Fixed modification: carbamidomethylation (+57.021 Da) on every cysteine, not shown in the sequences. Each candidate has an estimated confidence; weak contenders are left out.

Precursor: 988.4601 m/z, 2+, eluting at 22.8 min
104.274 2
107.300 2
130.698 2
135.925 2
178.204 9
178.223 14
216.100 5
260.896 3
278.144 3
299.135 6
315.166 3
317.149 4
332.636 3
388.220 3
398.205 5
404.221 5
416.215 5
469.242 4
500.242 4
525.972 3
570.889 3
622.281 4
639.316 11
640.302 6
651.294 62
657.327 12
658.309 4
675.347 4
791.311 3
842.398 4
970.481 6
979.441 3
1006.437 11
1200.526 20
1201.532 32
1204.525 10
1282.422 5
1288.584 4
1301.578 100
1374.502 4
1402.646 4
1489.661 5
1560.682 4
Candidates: {"TNTVASTPPTPTCEDAASR": "99%"}
Modified residues: only the fixed ones
Molecular formula: C79H130N24O33S
Calculated mass: 1974.8953 Da
Precursor error: +5.2 ppm
Neutral mass: 1974.906 Da
Residues the ladder does not order: T1-N2, P9-T10, P11-D15, A16-R19
Fragment matches: 216.100 b2, 299.135 b3-H2O, 315.166 y3-H2O, 317.149 b3, 388.220 a4, 398.205 b4-H2O, 404.221 y4, 416.215 b4, 469.242 b5-H2O, 651.294 y12²⁺, 657.327 b7-H2O, 658.309 b7-NH3, 675.347 b7, 791.311 y7-NH3, 970.481 b10, 979.441 prec-H2O²⁺, 1006.437 y9, 1204.525 y11, 1301.578 y12, 1402.646 y13, 1489.661 y14, 1560.682 y15

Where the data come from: Sample conditions: run type: standard; material: synthetic tryptic peptide pool. Tandem mass spectra were obtained on Orbitrap Fusion ETD by means of HCD fragmentation. The sample consists of synthetic peptides.